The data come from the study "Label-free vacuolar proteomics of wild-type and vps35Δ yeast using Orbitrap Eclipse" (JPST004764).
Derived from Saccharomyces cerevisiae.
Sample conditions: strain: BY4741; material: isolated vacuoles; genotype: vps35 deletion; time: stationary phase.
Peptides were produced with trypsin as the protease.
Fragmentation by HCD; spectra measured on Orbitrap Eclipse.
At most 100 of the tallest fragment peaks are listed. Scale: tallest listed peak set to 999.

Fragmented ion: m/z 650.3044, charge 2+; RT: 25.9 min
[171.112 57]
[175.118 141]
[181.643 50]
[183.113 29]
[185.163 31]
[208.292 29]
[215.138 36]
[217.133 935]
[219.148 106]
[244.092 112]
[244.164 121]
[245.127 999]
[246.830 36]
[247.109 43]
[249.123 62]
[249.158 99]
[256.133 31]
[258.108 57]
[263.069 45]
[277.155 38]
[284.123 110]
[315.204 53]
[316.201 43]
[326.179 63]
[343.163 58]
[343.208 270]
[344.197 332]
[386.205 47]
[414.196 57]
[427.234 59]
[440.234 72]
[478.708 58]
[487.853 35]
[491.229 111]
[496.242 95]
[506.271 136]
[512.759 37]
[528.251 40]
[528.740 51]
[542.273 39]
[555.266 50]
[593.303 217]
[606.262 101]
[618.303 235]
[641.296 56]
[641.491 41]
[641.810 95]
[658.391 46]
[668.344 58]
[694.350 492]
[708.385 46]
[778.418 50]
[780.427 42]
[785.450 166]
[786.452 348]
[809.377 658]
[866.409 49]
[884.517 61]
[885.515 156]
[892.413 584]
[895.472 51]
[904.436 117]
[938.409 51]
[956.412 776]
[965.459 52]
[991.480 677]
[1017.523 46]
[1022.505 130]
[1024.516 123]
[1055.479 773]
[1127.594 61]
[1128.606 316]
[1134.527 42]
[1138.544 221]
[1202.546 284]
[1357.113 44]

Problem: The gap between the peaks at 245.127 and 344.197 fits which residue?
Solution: Subtraction gives 99.070, which matches the residue mass of valine (V) (99.068).

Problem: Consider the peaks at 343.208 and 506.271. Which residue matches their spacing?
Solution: The spacing comes out at 163.063. That corresponds to tyrosine (Y), residue mass 163.063.

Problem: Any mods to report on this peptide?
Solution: Yes. Modification list: oxidation on M4.

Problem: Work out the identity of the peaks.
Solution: 175.118 (y1); 343.208 (y3); 506.271 (y4); 593.303 (y5); 694.350 (y6); 809.377 (y7); 956.412 (y8); 478.708 (y8++); 1055.479 (y9); 1202.546 (y10); 245.127 (b2); 344.197 (b3); 491.229 (b4); 606.262 (b5); 326.179 (y3-NH3); 892.413 (y8-CH4SO); 938.409 (y8-H2O); 991.480 (y9-CH4SO); 1138.544 (y10-CH4SO); 427.234 (b4-CH4SO); 217.133 (a2); 316.201 (a3); 618.303 (precursor-CH4SO++); 641.296 (precursor-H2O++); 247.109 (internal VM[+15.9949]); 263.069 (internal M[+15.9949]D)

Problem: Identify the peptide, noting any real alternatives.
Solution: PFVM[+15.9949]DTSYPAR
Reliability: very strong, 99%